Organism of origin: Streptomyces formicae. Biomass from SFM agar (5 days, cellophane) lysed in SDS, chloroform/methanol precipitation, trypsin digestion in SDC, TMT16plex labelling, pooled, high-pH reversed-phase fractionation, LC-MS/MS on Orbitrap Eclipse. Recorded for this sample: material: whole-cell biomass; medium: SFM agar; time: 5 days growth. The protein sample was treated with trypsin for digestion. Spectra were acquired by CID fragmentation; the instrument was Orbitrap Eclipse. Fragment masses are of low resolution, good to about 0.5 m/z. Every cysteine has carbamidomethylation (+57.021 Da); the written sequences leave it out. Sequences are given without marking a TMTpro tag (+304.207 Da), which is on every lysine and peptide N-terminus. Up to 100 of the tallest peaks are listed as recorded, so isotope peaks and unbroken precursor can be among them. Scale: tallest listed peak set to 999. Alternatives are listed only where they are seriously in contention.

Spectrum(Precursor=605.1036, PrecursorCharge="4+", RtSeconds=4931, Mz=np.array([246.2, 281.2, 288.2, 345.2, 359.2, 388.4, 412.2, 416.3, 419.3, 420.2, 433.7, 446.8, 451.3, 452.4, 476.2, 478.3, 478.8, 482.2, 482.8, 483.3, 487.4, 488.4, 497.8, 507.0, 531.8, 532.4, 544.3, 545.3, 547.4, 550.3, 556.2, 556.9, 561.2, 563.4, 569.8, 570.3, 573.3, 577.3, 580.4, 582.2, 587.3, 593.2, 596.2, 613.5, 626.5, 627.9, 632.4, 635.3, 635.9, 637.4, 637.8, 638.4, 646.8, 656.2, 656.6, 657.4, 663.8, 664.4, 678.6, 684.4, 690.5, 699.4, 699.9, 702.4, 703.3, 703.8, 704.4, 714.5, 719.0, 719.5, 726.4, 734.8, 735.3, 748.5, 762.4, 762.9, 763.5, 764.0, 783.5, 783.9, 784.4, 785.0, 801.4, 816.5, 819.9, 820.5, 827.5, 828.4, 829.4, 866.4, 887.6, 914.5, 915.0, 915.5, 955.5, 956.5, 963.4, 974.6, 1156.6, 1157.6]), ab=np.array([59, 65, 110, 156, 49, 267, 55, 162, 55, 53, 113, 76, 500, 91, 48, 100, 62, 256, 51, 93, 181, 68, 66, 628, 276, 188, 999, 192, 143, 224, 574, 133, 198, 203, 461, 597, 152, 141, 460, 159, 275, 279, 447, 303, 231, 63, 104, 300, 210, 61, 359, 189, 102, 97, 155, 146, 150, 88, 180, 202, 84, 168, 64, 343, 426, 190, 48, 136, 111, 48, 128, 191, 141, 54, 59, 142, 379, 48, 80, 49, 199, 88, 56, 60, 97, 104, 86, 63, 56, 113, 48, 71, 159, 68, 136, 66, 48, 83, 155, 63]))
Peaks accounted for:
* 451.3 = y1
* 452.4 = y1 iso1
* 482.2 = b6^2
* 507.0 = y3^2
* 531.8 = b7^2
* 563.4 = y2-NH3 or y4^2
* 580.4 = y2
* 582.2 = b8^2
* 637.8 = b9-H2O^2
* 646.8 = b9^2
* 678.6 = y6^2
* 703.3 = b10^2
* 763.5 = b4 or y8^2
* 963.4 = b6
Peptide call: TEVEEAVTELKEK - probable, 90%
Formula: C88[13C]21H184N18[15N]6O35 | Precursor mass error: -1.2 ppm | Intensity explained: 24% | Bond coverage: 7 of 12 | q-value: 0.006 | Protein match: Chaperone protein DnaK (dnaK, A0A291QBS4) | Position in protein: 534-546 | Species: Streptomyces formicae